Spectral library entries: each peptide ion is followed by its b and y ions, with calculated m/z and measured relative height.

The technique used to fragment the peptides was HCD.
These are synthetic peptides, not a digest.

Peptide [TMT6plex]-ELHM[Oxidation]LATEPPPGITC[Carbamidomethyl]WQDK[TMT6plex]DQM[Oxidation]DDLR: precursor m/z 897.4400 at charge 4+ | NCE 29
175.119/9 "y(1)"
288.203/51 "y(2)"
305.182/45 "b(3)++"
359.213/6 "b(1)"
378.699/100 "b(4)++"
403.230/17 "y(3)"
435.241/50 "b(5)++"
470.760/32 "b(6)++"
472.297/16 "b(2)"
518.257/1 "y(4)"
521.284/6 "b(7)++"
585.805/10 "b(8)++"
609.356/28 "b(3)"
633.321/4 "y(8)++"
634.331/5 "b(9)++"
682.858/1 "b(10)++"
690.835/1 "y(9)++"
741.684/7 "y(16)+++"
756.391/11 "b(4)"
774.035/26 "y(17)+++"
793.351/8 "y(6)"
806.386/16 "y(18)+++"
847.904/2 "y(11)++"
869.475/9 "b(5)"
927.919/4 "y(12)++"
940.512/11 "b(6)"
978.443/6 "y(13)++"
1041.560/4 "b(7)"
1063.496/5 "y(15)++"
1112.022/25 "y(16)++"
1160.549/23 "y(17)++"
1161.558/12 "b(18)++"
1170.603/18 "b(8)"
1209.075/33 "y(18)++"
1265.636/6 "y(8)"
1267.655/4 "b(9)"
1273.596/2 "y(19)++"
1324.120/3 "y(20)++"

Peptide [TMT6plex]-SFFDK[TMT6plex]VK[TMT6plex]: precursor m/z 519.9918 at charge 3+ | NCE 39
317.202/23 "b(1)"
376.276/41 "y(1)"
416.805/100 "y(3)++"
464.271/14 "b(2)"
474.318/9 "y(4)++"
475.344/18 "y(2)"
542.316/14 "b(5)++"
547.852/14 "y(5)++"
591.850/14 "b(6)++"
611.339/9 "b(3)"
621.387/18 "y(6)++"
726.366/45 "b(4)"

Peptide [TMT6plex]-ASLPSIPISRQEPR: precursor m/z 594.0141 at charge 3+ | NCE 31
175.119/5 "y(1)"
272.172/100 "y(2)"
491.775/5 "y(8)++"
501.323/10 "b(3)"
685.408/10 "b(5)"
740.418/5 "y(13)++"
754.935/90 "b(12)++"
798.492/5 "b(6)"

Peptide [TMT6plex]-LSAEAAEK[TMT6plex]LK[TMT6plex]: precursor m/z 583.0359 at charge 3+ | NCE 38
343.254/66 "b(1)"
376.276/100 "y(1)"
423.812/42 "y(3)++"
430.286/69 "b(2)"
488.334/10 "y(4)++"
489.360/44 "y(2)"
501.323/18 "b(3)"
523.852/14 "y(5)++"
559.371/41 "y(6)++"
623.892/17 "y(7)++"
629.874/19 "b(8)++"
630.366/80 "b(4)"
659.411/22 "y(8)++"
686.416/16 "b(9)++"
701.403/28 "b(5)"
702.927/72 "y(9)++"
772.440/20 "b(6)"
901.483/19 "b(7)"

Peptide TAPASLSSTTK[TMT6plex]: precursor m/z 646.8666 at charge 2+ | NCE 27
173.092/3 "b(2)"
270.145/3 "b(3)"
341.182/3 "b(4)"
376.276/6 "y(1)"
428.214/2 "b(5)"
477.323/7 "y(2)"
541.298/4 "b(6)"
560.824/100 "y(9)++"
578.371/8 "y(3)"
628.330/2 "b(7)"
665.403/12 "y(4)"
752.435/23 "y(5)"
865.519/4 "y(6)"
952.551/7 "y(7)"
1120.641/2 "y(9)"

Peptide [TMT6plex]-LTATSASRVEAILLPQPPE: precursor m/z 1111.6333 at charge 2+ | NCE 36
148.060/1 "y(1)"
245.113/43 "y(2)"
342.166/100 "y(3)"
343.254/5 "b(1)"
444.302/2 "b(2)"
515.339/2 "b(3)"
567.277/2 "y(5)"
616.387/2 "b(4)"
623.354/5 "b(10)++"
658.872/6 "b(11)++"
680.361/2 "y(6)"
703.419/1 "b(5)"
715.414/16 "b(12)++"
771.956/32 "b(13)++"
828.498/34 "b(14)++"
877.025/6 "b(15)++"
941.054/21 "b(16)++"
989.580/1 "b(17)++"
1245.700/4 "b(10)"
1316.737/1 "b(11)"
1429.821/4 "b(12)"
1542.905/6 "b(13)"
1655.989/11 "b(14)"
1881.101/7 "b(16)"

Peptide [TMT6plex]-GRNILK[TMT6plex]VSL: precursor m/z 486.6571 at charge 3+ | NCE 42
132.102/42 "y(1)"
219.134/81 "y(2)"
222.150/100 "b(2)++"
279.172/93 "b(3)++"
287.192/23 "b(1)"
335.714/33 "b(4)++"
392.256/42 "b(5)++"
443.293/47 "b(2)"
557.336/12 "b(3)"
570.885/26 "b(6)++"
670.420/14 "b(4)"
675.460/81 "y(4)"
783.504/67 "b(5)"
788.544/37 "y(5)"
901.628/9 "y(6)"
1015.671/9 "y(7)"